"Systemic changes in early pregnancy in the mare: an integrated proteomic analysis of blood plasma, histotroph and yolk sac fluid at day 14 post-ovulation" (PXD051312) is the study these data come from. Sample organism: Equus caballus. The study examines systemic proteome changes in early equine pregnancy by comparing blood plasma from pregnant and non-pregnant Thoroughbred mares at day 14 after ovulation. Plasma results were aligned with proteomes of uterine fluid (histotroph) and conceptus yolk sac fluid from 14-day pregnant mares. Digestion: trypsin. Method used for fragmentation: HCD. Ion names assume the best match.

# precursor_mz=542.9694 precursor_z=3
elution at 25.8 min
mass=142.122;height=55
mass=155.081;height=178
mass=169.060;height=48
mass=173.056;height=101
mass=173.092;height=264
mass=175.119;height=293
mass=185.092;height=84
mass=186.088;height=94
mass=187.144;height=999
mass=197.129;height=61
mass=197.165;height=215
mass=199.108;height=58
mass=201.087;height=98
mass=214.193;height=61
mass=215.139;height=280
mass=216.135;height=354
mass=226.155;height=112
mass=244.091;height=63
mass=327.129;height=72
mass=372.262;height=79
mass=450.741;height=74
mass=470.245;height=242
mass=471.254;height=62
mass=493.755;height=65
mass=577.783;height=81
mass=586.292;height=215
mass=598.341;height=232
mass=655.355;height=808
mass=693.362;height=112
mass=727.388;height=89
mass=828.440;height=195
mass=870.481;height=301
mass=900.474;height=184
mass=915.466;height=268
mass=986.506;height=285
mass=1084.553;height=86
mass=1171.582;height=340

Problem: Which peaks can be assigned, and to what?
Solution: {"y1+": 175.119, "y4+": 470.245, "y5+": 598.341, "y6+": 727.388, "y7+": 828.440, "y8+": 915.466, "y9+": 986.506, "y9++": 493.755, "y11+": 1171.582, "y11++": 586.292, "y13++": 693.362, "y11-NH3++": 577.783, "a2+": 214.193}

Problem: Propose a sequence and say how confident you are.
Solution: KITIGQASTEKGHTR
Est. probability: 0.99

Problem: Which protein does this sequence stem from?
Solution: C-1-tetrahydrofolate synthase, cytoplasmic (MTHFD1, A0A9L0SVF2), residues 543 to 557.

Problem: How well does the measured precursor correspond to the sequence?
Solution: From the calculated m/z, 542.9689, an error of +0.9 ppm follows.